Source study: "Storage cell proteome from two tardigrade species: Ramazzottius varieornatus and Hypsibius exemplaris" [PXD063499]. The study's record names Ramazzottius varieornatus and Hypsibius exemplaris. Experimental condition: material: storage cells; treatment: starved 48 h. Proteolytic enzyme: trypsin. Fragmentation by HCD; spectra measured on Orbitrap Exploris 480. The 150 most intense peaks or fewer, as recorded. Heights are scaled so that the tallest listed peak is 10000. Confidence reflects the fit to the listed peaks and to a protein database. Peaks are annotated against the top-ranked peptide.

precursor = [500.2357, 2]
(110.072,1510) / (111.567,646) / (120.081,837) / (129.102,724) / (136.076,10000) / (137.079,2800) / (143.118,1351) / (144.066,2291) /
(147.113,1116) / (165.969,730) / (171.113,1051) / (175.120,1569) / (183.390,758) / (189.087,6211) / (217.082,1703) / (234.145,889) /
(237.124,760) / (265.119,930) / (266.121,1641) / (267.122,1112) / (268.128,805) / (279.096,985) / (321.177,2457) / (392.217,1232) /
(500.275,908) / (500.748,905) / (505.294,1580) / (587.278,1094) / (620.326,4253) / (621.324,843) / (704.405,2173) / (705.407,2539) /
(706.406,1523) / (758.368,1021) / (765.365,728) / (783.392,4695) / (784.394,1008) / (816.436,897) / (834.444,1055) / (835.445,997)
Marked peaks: 147.113 [y(1) +K], 234.145 [y(2) +S], 321.177 [y(3) +S], 392.217 [y(4) +A], 505.294 [y(5) +L], 620.326 [y(6) +D], 783.392 [y(7) +Y], 217.082 [b(2) +DT], 129.102 [y(1)-H2O], 189.087 [a(2)], 237.124 [internal-TY-CO], 265.119 [internal-TY], 279.096 [internal-YD], 136.076 [Y immonium], 137.079 [Y immonium isotope], 621.324 [y(6) isotope], 784.394 [y(7) isotope]
Best hit: DTYDLASSK 0.99
Molecular formula: C42H66N10O18
Precursor error: +1.2 ppm
Share of listed intensity explained: 60%
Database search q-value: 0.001
Measured neutral mass: 998.457 Da
Residues the ladder does not order: D1-T2